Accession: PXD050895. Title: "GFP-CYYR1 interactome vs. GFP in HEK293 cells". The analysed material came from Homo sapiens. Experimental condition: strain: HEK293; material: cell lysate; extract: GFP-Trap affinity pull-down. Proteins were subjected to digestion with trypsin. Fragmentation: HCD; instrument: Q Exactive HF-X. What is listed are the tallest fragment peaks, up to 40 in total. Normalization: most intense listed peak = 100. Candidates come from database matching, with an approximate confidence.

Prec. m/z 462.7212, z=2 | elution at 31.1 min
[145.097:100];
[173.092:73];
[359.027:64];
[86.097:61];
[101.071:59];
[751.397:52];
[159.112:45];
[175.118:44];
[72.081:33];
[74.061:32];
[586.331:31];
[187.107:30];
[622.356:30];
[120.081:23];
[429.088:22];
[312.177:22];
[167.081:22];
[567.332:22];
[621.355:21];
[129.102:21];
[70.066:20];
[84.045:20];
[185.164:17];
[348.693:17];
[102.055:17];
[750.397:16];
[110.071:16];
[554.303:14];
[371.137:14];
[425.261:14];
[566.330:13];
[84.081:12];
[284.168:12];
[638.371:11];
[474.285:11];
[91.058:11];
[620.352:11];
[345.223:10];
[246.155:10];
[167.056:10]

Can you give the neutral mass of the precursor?
Neutral mass = 2 × (m/z − 1.00728) = 923.428 Da.

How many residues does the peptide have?
The peptide has 7 residues.

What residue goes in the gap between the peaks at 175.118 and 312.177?
Delta = 137.059; match: histidine (H) (residue mass 137.059).

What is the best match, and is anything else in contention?
[Gln->pyro-Glu]-QMQEIHR
Certainty: 99%

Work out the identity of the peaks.
175.118 -> y1, 312.177 -> y2, 425.261 -> y3, 554.303 -> y4, 371.137 -> b3, 84.045 -> a1, 86.097 -> imm(L/I), 101.071 -> imm(Q), 102.055 -> imm(E), 110.071 -> imm(H)

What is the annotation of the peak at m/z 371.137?
Ion: b3. m/z: 371.137. Corresponds to the first 3 residues (QMQ), charge 1+.

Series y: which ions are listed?
y1, y2, y3 and y4.